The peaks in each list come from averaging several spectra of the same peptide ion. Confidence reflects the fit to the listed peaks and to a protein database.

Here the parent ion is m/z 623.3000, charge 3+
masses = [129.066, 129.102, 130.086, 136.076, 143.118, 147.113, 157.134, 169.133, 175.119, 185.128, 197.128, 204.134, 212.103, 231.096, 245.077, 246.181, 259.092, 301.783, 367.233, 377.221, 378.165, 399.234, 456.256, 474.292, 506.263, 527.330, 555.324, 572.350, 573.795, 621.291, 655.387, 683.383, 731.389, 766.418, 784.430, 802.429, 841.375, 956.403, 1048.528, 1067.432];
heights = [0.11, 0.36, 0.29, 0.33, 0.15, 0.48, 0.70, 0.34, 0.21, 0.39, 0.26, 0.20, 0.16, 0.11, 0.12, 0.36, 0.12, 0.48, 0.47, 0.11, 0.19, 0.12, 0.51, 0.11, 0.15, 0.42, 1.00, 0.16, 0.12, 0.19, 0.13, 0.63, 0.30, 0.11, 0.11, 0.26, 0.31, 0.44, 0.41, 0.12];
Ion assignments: 129.102 [y1-H2O], 130.086 [y1-NH3], 136.076 [imm(Y)], 147.113 [y1], 245.077 [internal DE], 246.181 [y2], 377.221 [y3], 399.234 [b3], 456.256 [b4], 506.263 [y4], 527.330 [a5], 555.324 [b5], 621.291 [y5], 655.387 [a6], 683.383 [b6], 766.418 [b7-H2O], 784.430 [b7], 841.375 [y7], 956.403 [y8], 1067.432 [y9-NH3]
Assignment: RLEGVQTQDGYDEMVK
Certainty: 0.99
Alternatives: -
PTMs: none | Formula: C78H126N22O29S | Calculated monoisotopic mass: 1866.8782 Da | Explained intensity: 54% | Protein match: Intermembrane transport lipoprotein PqiC (pqiC, P0AB10)

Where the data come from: Origin (species): Escherichia coli. Peptide fragmentation: HCD.